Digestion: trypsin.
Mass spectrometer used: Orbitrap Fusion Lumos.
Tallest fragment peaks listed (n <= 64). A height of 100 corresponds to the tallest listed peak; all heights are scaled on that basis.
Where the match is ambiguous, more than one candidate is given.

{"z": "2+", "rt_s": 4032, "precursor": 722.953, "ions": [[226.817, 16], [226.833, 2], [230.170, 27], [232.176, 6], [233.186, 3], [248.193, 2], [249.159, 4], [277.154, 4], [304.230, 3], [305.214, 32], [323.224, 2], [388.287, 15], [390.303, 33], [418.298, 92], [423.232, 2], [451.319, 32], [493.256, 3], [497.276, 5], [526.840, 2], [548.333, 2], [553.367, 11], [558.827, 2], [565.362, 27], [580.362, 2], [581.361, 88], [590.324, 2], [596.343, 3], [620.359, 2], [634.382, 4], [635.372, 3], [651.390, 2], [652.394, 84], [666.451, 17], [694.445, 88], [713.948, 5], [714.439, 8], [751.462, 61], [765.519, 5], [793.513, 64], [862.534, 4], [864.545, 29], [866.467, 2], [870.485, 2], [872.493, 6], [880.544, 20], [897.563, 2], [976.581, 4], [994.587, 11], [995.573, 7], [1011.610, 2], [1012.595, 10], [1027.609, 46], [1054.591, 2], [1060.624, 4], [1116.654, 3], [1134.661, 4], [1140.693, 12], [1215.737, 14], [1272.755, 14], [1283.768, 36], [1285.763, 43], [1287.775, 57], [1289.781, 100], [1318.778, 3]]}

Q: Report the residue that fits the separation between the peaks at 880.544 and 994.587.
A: The gap equals 114.043 and corresponds to asparagine (N), which has a residue mass of 114.043.

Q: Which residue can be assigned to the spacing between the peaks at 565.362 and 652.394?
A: The residue matching the gap of 87.032 is serine (S), residue mass 87.032.

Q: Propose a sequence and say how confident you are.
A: [+304.2071]-LYIVSNK[+304.2071]
How sure: almost certain, 99%
Next best: none found

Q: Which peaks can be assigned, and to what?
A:
249.159 → YI-CO internal
277.154 → YI internal
305.214 → whole tag
390.303 → a1+
418.298 → b1+
451.319 → y1+
548.333 → y2-NH3+
553.367 → a2+
565.362 → y2+
581.361 → b2+
634.382 → y3-H2O+
635.372 → y3-NH3+
652.394 → y3+
666.451 → a3+
694.445 → b3+
713.948 → precursor-H2O++
714.439 → precursor-NH3++
751.462 → y4+
765.519 → a4+
793.513 → b4+
862.534 → b5-H2O+
864.545 → y5+
880.544 → b5+
976.581 → b6-H2O+
994.587 → b6+
1027.609 → y6+

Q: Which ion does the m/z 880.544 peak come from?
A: The peak at m/z 880.544 is assigned to b5+, which represents the first 5 residues (LYIVS), charge 1+.

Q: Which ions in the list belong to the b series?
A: b1, b2, b3, b4, b5 and b6.

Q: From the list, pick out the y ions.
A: y1, y2, y3, y4, y5 and y6.

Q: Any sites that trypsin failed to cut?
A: The peptide contains none.